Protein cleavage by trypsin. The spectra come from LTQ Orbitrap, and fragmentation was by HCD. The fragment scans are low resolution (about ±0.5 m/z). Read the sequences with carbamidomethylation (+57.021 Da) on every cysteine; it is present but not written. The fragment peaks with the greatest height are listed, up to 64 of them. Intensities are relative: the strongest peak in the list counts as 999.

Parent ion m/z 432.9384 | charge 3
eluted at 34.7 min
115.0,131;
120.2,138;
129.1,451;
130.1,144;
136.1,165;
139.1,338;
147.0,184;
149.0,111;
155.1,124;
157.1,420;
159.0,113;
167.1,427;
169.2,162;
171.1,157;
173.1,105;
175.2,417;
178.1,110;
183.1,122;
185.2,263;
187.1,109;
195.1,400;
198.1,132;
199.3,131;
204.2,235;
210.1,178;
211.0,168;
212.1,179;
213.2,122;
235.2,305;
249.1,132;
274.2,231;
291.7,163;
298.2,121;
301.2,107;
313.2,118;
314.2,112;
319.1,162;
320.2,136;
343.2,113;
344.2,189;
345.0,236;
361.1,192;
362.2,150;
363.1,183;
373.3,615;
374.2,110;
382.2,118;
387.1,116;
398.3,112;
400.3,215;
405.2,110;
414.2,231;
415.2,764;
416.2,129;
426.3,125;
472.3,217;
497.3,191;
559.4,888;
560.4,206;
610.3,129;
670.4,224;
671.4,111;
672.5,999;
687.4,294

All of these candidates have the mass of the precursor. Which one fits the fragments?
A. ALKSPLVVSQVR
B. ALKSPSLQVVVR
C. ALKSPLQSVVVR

Option C, ALKSPLQSVVVR.

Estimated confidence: 0.99
Marked peaks:
- 559.4: y5
- 373.3: y3
- 167.1: b2-H2O
- 175.2: y1
- 687.4: y6
- 185.2: b2
- 274.2: y2
- 472.3: y4
- 400.3: b4
- 560.4: y5 M+1
- 497.3: b5
- 344.2: y6^2
- 610.3: b6
- 382.2: b4-H2O
- 313.2: b3
- 374.2: y3 M+1